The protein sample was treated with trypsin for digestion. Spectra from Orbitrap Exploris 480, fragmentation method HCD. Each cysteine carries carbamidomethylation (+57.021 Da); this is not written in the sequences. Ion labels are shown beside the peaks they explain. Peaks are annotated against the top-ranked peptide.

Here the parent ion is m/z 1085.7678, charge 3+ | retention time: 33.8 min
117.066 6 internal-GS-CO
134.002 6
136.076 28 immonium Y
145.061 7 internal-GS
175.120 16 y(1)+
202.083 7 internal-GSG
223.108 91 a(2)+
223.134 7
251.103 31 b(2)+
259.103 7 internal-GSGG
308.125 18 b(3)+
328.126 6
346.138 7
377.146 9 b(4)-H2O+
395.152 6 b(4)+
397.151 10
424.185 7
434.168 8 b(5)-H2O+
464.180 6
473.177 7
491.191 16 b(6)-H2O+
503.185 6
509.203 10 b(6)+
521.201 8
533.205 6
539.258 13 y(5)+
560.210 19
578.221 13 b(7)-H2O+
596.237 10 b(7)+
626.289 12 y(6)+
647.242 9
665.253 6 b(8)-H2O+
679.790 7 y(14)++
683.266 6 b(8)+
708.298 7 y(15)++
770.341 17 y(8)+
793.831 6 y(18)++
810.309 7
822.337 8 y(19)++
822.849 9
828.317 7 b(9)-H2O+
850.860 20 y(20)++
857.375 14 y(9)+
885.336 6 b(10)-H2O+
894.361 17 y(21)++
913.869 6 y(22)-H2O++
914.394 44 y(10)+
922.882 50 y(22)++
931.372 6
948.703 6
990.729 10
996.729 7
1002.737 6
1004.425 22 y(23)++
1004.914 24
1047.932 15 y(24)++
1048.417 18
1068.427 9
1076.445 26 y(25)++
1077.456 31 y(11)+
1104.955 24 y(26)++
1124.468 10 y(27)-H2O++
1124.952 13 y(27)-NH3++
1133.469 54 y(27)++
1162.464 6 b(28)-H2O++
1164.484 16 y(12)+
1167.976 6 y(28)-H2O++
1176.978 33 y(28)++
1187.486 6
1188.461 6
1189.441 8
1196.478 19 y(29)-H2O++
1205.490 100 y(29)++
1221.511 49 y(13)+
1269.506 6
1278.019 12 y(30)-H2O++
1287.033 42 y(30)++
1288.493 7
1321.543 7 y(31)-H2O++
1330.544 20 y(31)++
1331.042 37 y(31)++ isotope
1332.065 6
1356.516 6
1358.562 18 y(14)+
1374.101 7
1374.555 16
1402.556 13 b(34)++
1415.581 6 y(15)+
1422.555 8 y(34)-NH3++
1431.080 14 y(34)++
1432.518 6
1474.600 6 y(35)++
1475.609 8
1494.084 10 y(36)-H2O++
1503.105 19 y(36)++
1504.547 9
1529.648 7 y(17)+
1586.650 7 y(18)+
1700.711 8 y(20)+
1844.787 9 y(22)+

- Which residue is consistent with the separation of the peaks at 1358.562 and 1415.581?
  The interval measures 57.019 and matches glycine (G), residue mass 57.021.

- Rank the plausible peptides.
  - SYGSGGSSYGSGGGSYGSGGGGGGHGSYGSGSSSGGYR (confident)

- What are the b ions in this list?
  b2, b3, b4, b6, b7, b8 and b34.

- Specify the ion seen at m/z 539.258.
  Identity of m/z 539.258: y(5)+ - the last 5 residues (SGGYR), charge 1+.

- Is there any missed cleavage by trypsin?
  Count: 0.